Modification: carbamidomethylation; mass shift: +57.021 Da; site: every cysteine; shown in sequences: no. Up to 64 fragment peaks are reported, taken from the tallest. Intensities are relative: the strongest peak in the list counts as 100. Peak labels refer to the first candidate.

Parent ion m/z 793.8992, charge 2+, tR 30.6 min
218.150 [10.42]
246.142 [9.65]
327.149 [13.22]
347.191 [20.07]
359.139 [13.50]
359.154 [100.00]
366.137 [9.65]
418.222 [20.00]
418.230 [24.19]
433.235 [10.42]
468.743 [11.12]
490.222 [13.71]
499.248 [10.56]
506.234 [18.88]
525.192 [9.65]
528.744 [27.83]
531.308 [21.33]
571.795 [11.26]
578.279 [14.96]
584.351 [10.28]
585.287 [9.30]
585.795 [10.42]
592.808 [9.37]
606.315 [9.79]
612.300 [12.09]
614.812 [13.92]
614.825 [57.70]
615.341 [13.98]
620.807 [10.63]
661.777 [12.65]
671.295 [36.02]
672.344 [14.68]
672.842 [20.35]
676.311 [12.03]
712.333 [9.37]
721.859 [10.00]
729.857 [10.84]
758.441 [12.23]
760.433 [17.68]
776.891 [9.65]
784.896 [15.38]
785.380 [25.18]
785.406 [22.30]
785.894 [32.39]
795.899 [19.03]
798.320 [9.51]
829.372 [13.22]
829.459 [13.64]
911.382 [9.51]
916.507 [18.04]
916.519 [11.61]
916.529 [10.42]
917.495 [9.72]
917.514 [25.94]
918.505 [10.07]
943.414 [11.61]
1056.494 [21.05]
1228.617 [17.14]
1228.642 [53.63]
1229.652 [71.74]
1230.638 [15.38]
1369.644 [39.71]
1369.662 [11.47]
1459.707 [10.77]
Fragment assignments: 218.150 y2 +AK | 347.191 y3 +E | 418.230 y4 +A | 531.308 y5 +L | 758.441 y7 +NL | 916.507 y9 +SA | 1228.642 y12 +PSQ | 614.825 y12(2+) | 672.344 y13(2+) +D | 729.857 y14(2+) +D | 359.154 b3 +KDD | 671.295 b6 +PSQ | 829.372 b8 +SA | 943.414 b9 +N | 1056.494 b10 +L | 528.744 b10(2+) | 585.287 b11(2+) +L | 620.807 b12(2+) +A | 1369.662 b13 +E | 606.315 y12-17(2+) | 612.300 b12-17(2+) | 712.333 b14-17(2+) | 784.896 precursor-18(2+) | 785.380 precursor-17(2+) | 672.842 y13(2+) 13C | 1229.652 y12 13C
Ranked matches:
- KDDPSQSANLLAEAK [near certain, 99%]
Calculated monoisotopic mass: 1585.7948 Da; Precursor error: -6.9 ppm; Explained intensity: 54%; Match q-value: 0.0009; Organism: Staphylococcus aureus; Observed mass: 1585.784 Da; Termini: one end was not made by the enzyme; Stretches of unproven order: P4-Q6, S7-A8, A14-K15

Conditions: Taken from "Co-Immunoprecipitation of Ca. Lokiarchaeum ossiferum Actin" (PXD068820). The origin of the sample is Candidatus Lokiarchaeum ossiferum. Conditions of this sample: material: formaldehyde-crosslinked cell lysate; treatment: IgG beads (control); extract: immunoprecipitation, on-bead digest. For digestion, trypsin was used. Data were collected on timsTOF HT.